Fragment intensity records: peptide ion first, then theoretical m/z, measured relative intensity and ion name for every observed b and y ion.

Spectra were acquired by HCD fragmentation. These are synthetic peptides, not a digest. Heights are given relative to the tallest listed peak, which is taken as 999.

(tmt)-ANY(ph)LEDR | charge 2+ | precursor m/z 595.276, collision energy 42
- 175.119 999 "y1"
- 290.146 490 "y2"
- 301.207 190 "b1"
- 415.250 380 "b2"
- 419.188 60 "y3"
- 532.273 70 "y4"
- 658.280 360 "b3"
- 771.364 120 "b4"
- 775.302 30 "y5"
- 889.345 40 "y6"
- 900.407 90 "b5"
- 1015.434 110 "b6"

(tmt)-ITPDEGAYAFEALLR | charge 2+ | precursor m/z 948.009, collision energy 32
- 175.119 320 "y1"
- 288.203 30 "y2"
- 343.254 999 "b1"
- 401.287 50 "y3"
- 444.302 989 "b2"
- 472.324 320 "y4"
- 601.367 40 "y5"
- 656.382 509 "b4"
- 726.362 40 "y13 2+"
- 748.435 40 "y6"
- 776.886 70 "y14 2+"
- 785.424 140 "b5"
- 819.472 60 "y7"
- 842.446 30 "b6"
- 913.483 130 "b7"
- 982.536 80 "y8"
- 1053.573 20 "y9"
- 1076.546 80 "b8"
- 1110.594 170 "y10"
- 1147.583 90 "b9"
- 1239.637 250 "y11"
- 1294.652 30 "b10"
- 1354.664 30 "y12"
- 1423.694 50 "b11"
- 1451.717 300 "y13"
- 1494.731 30 "b12"
- 1552.764 150 "y14"
- 1720.900 20 "b14"

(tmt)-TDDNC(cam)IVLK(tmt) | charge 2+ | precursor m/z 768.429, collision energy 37
- 331.218 190 "b1"
- 376.276 919 "y1"
- 446.245 559 "b2"
- 489.360 739 "y2"
- 561.272 999 "b3"
- 588.428 579 "y3"
- 675.315 230 "b4"
- 701.512 190 "y4"
- 835.345 689 "b5"
- 861.543 150 "y5"
- 948.429 649 "b6"
- 975.586 400 "y6"
- 1047.498 729 "b7"
- 1090.613 190 "y7"
- 1160.582 350 "b8"
- 1205.640 130 "y8"

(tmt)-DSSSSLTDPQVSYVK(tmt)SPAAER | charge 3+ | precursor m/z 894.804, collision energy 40
- 175.119 500 "y1"
- 304.162 40 "y2"
- 345.197 360 "b1"
- 375.199 50 "y3"
- 432.229 190 "b2"
- 446.236 30 "y4"
- 494.293 30 "y7 2+"
- 519.261 190 "b3"
- 543.289 260 "y5"
- 543.827 40 "y8 2+"
- 606.293 280 "b4"
- 625.359 40 "y9 2+"
- 630.321 210 "y6"
- 668.875 80 "y10 2+"
- 693.325 659 "b5"
- 718.409 60 "y11 2+"
- 782.438 50 "y12 2+"
- 806.409 250 "b6"
- 830.965 430 "y13 2+"
- 907.457 160 "b7"
- 987.578 140 "y7"
- 1022.484 999 "b8"
- 1086.647 120 "y8"
- 1247.595 40 "b10"
- 1249.710 90 "y9"
- 1336.742 250 "y10"
- 1435.811 90 "y11"
- 1563.869 20 "y12"
- 1660.922 80 "y13"

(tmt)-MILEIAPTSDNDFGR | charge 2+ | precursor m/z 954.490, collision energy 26
- 175.119 80 "y1"
- 361.211 370 "b1"
- 379.209 689 "y3"
- 474.295 440 "b2"
- 587.379 360 "b3"
- 608.279 480 "y5"
- 716.421 699 "b4"
- 829.505 659 "b5"
- 900.543 999 "b6"
- 1008.438 839 "y9"
- 1079.475 589 "y10"
- 1192.559 460 "y11"
- 1300.702 270 "b10"
- 1321.602 290 "y12"
- 1434.686 410 "y13"
- 1529.772 360 "b12"
- 1547.770 200 "y14"

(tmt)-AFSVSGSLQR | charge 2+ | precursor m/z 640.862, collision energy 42
- 175.119 999 "y1"
- 301.207 609 "b1"
- 303.178 110 "y2"
- 416.262 50 "y3"
- 448.276 200 "b2"
- 503.294 30 "y4"
- 535.308 340 "b3"
- 560.315 60 "y5"
- 634.376 180 "b4"
- 647.347 80 "y6"
- 721.408 90 "b5"
- 746.416 50 "y7"
- 778.430 130 "b6"
- 833.448 90 "y8"
- 865.462 170 "b7"
- 978.546 20 "b8"
- 980.516 100 "y9"

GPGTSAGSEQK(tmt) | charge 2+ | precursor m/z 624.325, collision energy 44
- 155.081 549 "b2"
- 212.103 340 "b3"
- 313.151 100 "b4"
- 376.276 699 "y1"
- 504.334 599 "y2"
- 633.377 370 "y3"
- 720.409 340 "y4"
- 777.430 999 "y5"
- 848.468 539 "y6"
- 935.500 490 "y7"
- 1036.547 60 "y8"
- 1093.569 140 "y9"